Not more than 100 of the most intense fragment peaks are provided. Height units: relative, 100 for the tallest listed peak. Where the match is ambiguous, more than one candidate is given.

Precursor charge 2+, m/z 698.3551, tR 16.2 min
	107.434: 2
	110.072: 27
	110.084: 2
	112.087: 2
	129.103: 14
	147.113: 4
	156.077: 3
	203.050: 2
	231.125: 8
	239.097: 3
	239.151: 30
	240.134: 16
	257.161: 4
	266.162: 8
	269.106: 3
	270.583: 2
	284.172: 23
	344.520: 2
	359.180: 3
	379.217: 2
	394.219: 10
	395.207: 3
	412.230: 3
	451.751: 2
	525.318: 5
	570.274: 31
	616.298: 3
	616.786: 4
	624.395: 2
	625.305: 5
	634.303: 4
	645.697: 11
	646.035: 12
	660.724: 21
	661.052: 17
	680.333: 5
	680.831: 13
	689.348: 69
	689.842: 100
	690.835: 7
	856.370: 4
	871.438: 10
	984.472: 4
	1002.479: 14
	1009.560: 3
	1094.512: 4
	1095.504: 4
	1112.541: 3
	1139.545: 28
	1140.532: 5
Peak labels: 689.842: precursor-NH3++, 689.348: precursor-H2O++, 570.274: y9++, 239.151: b2-H2O+, 1139.545: y9+, 110.072: imm(H), 284.172: y2+, 240.134: b2-NH3+, 1002.479: y8+, 129.103: y1-H2O+, 871.438: y7+, 394.219: b3+, 266.162: y2-H2O+, 625.305: b10++, 525.318: y4+, 147.113: y1+, 1095.504: b9-NH3+, 1094.512: b9-H2O+, 984.472: b8+, 257.161: b2+, 616.786: b10-NH3++, 412.230: y3+, 1112.541: b9+, 616.298: b10-H2O++, 395.207: y3-NH3+, 269.106: HM internal, 624.395: y5+
Rank 1: QKHMC[Carbamidomethyl]SVLQHK
Chance of being right: 0.99
Also possible: none
PTMs: carbamidomethylation on C5; Mass error: +3.2 ppm; Intensity explained: 76%; Neutral mass: 1394.696 Da

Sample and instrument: Sampled organism(s): Homo sapiens. Conditions of this sample: strain: HUVEC; material: endothelial cell lysate immunoprecipitate; treatment: untreated; time: 0 min; method: nanoLC-MS/MS Q Exactive, label-free DDA. Proteins were digested with trypsin. For these spectra the fragmentation method was HCD.